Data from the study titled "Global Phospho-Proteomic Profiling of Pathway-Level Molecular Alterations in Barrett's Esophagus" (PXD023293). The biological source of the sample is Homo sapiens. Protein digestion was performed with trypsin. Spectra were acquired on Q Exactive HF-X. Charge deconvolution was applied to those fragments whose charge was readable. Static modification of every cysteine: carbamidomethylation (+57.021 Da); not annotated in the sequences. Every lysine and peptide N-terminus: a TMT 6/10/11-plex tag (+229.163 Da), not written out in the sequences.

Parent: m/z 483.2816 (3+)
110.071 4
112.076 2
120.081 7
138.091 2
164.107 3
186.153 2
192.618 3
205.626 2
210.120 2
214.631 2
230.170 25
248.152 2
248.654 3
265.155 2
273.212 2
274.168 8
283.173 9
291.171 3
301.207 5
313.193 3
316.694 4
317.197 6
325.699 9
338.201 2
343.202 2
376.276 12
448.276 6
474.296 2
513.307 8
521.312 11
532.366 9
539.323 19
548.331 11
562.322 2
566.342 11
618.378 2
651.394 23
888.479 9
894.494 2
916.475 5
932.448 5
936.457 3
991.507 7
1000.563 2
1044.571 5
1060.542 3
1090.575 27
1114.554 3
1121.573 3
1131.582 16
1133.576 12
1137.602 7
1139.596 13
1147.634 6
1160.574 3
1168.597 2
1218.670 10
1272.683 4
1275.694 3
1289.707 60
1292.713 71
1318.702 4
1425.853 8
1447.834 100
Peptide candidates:
1. AFIGFEGVK plus a sodium ion in place of a proton (+21.982 Da), site not determined (prob. 0.40)
Interpreted peaks:
  120.08 imm F
  230.17 intact tag
  273.21 a1
  301.21 b1
  376.28 y1
  448.28 b2
  532.37 y3
  618.38 b4
  888.48 a6
  916.48 b6
  1000.56 y7
  1147.63 y8
  1447.83 parent